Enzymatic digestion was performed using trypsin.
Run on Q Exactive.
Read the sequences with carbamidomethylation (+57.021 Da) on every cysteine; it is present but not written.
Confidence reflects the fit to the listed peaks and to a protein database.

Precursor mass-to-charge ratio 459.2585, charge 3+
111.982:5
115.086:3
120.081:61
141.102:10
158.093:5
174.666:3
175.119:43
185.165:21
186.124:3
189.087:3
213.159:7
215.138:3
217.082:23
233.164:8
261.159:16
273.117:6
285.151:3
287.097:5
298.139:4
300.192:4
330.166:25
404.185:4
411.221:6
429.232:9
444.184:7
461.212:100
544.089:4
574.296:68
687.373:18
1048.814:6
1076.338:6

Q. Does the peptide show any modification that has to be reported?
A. None.

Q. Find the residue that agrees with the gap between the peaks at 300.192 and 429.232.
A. A difference of 129.040 is observed; it matches glutamate (E), residue mass 129.043.

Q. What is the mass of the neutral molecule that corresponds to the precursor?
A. Take the m/z, subtract 1.00728, multiply what remains by 3, and you get 1374.754 Da.

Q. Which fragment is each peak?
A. 175.119 -> y1; 404.185 -> y3; 461.212 -> y4; 574.296 -> y5; 687.373 -> y6; 213.159 -> b2; 300.192 -> b3; 429.232 -> b4; 158.093 -> y1-NH3; 273.117 -> y2-NH3; 444.184 -> y4-NH3; 411.221 -> b4-H2O; 185.165 -> a2; 189.087 -> SE-CO internal; 217.082 -> SE internal; 233.164 -> LF-CO internal; 261.159 -> LF internal; 287.097 -> GND internal; 330.166 -> SEL internal; 120.081 -> Imm-F

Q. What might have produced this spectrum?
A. LVSELFLIGNDR (99%)

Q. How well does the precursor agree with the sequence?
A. Calculated m/z: 459.2575; error: +2.1 ppm.

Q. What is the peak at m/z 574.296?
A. At m/z 574.296 the ion is y5, which denotes the last 5 residues (IGNDR), charge 1+.

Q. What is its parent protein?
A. Phosphate acetyltransferase (pta, S6A3H8, Treponema pedis), residues 40 to 51.